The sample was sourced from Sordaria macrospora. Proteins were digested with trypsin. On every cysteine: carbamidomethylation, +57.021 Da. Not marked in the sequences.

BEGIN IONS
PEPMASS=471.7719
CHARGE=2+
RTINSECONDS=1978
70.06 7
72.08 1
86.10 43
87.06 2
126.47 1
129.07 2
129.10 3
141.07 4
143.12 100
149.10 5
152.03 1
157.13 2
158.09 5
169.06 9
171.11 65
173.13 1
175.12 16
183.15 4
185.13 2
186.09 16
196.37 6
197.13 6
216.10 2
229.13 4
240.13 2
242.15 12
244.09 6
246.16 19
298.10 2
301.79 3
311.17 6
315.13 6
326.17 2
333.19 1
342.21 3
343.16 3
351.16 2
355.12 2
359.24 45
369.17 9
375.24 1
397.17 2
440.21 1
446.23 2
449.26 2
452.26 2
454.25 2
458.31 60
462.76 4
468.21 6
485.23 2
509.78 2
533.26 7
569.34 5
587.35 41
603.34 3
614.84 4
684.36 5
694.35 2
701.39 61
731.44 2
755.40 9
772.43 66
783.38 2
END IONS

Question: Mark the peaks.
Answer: 72.08: immonium V, 86.10: immonium L/I, 87.06: immonium N, 143.12: a2, 157.13: internal-LA-28, 158.09: y1-17, 171.11: b2, 175.12: y1, 185.13: internal-LA, 186.09: internal-AN, 216.10: internal-NE-28, 229.13: y2-17, 242.15: b3, 244.09: internal-NE, 246.16: y2, 315.13: internal-ANE, 342.21: y3-17, 343.16: internal-NEV, 359.24: y3, 458.31: y4, 462.76: precursor-18^2, 468.21: b5-17, 485.23: b5, 569.34: y5-18, 587.35: y5, 684.36: y6-17, 701.39: y6, 755.40: y7-17, 772.43: y7

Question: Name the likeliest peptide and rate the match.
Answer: GLANEVLAR (confidence 0.99)

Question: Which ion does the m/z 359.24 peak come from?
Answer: m/z 359.24 = y3; the last 3 residues (LAR), charge 1+.

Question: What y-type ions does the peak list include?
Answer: y1, y2, y3, y4, y5, y6 and y7.

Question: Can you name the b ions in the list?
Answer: b2, b3 and b5.